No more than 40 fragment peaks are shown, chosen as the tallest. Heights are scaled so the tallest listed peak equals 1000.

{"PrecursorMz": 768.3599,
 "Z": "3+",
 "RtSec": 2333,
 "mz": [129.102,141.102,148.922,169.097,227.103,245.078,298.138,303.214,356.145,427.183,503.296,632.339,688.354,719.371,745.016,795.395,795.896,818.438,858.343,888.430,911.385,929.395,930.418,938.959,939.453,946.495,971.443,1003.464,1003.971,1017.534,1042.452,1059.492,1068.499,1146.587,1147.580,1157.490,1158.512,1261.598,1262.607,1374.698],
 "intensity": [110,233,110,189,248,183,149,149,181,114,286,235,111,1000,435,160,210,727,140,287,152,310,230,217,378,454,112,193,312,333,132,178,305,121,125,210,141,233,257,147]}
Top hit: APEETGESGALDEAQVSEAERK
Conf.: 99%
Error: +0.8 ppm; Explained intensity: 86%; Bond coverage: 16 of 21; Protein: BOS complex subunit NCLN (TGME49_231130, S8EZY4)
Ions assigned: y1-18 = 129.102; a2 = 141.102; b2 = 169.097; internal PE = 227.103; internal DE = 245.078; b3 = 298.138; y2 = 303.214; internal PEE = 356.145; b4 = 427.183; y4 = 503.296; y5 = 632.339; y6 = 719.371; y15^2 = 795.395; y15^2 isotope = 795.896; y7 = 818.438; b9 = 858.343; y17^2 = 888.430; b10-18 = 911.385; b10 = 929.395; y18-17^2 = 930.418; y18^2 = 938.959; y18^2 isotope = 939.453; y8 = 946.495; y19^2 = 1003.464; y19^2 isotope = 1003.971; y9 = 1017.534; b11 = 1042.452; y20-17^2 = 1059.492; y10 = 1146.587; b12 = 1157.490; y11 = 1261.598; y11 isotope = 1262.607; y12 = 1374.698

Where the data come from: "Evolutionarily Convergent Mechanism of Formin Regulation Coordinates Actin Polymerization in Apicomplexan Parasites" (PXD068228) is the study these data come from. Biological source: Toxoplasma gondii ME49. Sample details: strain: ME49; extract: in-gel tryptic digest. Protein cleavage by trypsin. Measurements were performed with Orbitrap Eclipse as the instrument.